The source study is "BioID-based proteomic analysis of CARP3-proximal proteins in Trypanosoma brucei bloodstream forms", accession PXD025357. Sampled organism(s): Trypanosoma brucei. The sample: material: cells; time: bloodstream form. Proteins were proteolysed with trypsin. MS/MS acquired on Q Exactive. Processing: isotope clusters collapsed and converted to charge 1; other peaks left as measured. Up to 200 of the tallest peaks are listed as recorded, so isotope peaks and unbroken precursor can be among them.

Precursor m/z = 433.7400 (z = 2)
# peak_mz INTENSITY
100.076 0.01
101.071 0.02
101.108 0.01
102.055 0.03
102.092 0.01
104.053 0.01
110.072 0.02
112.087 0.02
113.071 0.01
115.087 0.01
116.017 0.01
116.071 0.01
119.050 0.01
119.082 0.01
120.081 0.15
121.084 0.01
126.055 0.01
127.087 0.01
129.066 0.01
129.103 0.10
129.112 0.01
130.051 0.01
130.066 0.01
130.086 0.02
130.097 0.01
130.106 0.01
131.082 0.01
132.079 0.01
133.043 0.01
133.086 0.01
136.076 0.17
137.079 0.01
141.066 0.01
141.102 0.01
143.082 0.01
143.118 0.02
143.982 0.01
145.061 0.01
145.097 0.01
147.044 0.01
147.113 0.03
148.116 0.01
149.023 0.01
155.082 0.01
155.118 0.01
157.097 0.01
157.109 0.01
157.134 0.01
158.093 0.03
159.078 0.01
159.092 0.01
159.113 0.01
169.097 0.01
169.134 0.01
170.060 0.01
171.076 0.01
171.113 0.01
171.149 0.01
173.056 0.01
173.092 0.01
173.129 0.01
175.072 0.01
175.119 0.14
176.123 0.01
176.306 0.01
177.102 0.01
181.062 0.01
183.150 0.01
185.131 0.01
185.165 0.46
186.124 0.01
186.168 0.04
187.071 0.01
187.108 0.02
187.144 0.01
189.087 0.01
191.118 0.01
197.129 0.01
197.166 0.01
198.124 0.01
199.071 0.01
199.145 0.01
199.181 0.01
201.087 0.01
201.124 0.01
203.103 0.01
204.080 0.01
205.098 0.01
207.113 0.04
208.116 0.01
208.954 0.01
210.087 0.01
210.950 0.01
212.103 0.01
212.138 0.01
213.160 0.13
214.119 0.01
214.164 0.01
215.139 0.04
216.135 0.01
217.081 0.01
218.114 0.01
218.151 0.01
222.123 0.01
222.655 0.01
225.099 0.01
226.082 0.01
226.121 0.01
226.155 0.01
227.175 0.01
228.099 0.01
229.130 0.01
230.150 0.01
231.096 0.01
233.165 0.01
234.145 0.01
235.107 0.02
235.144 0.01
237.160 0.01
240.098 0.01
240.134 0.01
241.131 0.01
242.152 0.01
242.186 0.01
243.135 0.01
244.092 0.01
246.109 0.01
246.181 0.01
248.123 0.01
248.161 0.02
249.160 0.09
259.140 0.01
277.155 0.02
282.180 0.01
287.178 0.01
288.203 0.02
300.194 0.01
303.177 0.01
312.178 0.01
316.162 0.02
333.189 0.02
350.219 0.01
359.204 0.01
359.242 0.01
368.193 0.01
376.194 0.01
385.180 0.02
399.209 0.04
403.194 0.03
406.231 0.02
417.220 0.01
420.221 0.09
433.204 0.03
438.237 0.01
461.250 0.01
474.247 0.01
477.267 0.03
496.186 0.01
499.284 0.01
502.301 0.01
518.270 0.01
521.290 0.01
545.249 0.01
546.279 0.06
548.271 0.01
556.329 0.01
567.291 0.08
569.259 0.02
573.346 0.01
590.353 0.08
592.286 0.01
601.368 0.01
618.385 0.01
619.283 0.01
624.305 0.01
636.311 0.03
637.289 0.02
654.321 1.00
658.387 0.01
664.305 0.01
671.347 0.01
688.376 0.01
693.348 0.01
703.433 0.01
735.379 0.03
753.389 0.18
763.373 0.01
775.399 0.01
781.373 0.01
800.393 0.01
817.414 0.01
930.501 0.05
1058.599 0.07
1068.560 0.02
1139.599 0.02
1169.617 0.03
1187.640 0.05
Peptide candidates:
1) IVSFSGTR, 99%
Mass error: -0.4 ppm | Share of listed intensity explained: 60% | Species: Trypanosoma brucei | Residues whose order the peaks leave open: G6-T7
Fragment assignments: imm(R-17) = 112.09; imm(F) = 120.08; imm(F) isotope = 121.08; imm(R) = 129.11; int GT-28 = 131.08; int GT-18 = 141.07; int SG = 145.06; y1-18 = 157.11; y1-17 = 158.09; int GT = 159.08; int VS-28 = 159.11; int VS-18 = 169.10; y1 = 175.12; y1 isotope = 176.12; a2 = 185.17; a2 isotope = 186.17; int VS = 187.11; int SF-28 = 207.11; int SF-28 isotope = 208.12; b2 = 213.16; b2 isotope = 214.16; int SGT-18 = 228.10; int SF = 235.11; int SGT = 246.11; y2-17 = 259.14; b3-18 = 282.18; b3 = 300.19; y3-17 = 316.16; y3 = 333.19; y7-18(2+) = 368.19; y4-17 = 403.19; y4 = 420.22; y5 = 567.29; y6-18 = 636.31; y6-17 = 637.29; y6 = 654.32; y7-18 = 735.38; y7 = 753.39